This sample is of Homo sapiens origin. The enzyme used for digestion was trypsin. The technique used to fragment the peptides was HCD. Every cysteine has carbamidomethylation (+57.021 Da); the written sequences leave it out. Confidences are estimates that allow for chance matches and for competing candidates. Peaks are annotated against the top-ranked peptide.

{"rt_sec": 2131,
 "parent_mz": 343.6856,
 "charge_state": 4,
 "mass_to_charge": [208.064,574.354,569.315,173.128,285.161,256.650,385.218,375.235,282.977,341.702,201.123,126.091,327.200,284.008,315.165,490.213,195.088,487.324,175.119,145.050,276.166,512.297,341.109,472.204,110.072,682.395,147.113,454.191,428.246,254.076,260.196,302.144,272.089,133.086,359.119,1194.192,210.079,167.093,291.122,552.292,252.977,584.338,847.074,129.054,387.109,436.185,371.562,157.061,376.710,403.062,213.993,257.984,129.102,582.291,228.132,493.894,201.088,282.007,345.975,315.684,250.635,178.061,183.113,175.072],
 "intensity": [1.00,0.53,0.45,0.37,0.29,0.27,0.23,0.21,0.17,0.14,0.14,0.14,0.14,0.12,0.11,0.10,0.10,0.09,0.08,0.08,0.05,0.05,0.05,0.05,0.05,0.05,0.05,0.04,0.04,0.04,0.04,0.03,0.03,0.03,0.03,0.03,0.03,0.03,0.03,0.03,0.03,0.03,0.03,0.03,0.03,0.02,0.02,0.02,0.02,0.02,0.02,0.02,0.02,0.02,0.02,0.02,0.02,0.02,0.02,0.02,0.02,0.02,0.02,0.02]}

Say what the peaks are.
175.119 y1 +R
276.166 y2 +T
375.235 y3 +V
512.297 y4 +H
256.650 y4^2
569.315 y5 +G
285.161 y5^2
682.395 y6 +L
341.702 y6^2
385.218 y7^2 +S
201.123 b2 +IS
490.213 b5 +SSD
552.292 y5-NH3
183.113 b2-H2O
472.204 b5-H2O
173.128 a2
157.061 SS-H2O internal
167.093 GH-CO internal
175.072 SS internal
195.088 GH internal
110.072 imm H

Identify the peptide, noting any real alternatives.
ISSSDLSLGHVTR - 0.99

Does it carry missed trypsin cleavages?
No site was missed.

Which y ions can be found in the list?
y1, y2, y3, y4, y5, y6 and y7.

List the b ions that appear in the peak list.
b2 and b5.

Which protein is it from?
Sedoheptulokinase (SHPK, Q9UHJ6), residues 388 to 400.